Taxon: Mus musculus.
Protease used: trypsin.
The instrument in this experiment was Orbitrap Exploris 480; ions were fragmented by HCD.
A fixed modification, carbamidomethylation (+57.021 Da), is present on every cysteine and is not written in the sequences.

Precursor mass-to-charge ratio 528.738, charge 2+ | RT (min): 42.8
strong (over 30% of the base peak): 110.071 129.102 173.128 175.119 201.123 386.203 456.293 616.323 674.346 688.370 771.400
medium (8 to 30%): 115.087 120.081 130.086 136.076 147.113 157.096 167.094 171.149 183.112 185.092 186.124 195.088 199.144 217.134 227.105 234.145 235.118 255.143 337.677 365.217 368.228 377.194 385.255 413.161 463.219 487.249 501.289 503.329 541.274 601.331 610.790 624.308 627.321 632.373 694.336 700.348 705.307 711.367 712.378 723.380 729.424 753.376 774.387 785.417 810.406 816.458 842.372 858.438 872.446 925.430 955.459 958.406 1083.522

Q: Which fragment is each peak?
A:
- immonium H, 110.071
- y1, 175.119
- y3-NH3, 368.228
- y6(2+), 377.194
- y3, 385.255
- y4, 456.293
- y8(2+), 463.219
- y5, 616.323
- y6, 753.376
- y7, 810.406
- y8, 925.430

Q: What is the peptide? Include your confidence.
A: {"MDGHCAPLR": "confident, 99%"}

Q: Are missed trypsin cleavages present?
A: None were missed.

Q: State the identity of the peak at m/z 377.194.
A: m/z: 377.194 | Ion: y6(2+) | Description: the last 6 residues (HCAPLR), charge 2+

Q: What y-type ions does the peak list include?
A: y1, y3, y4, y5, y6, y7 and y8.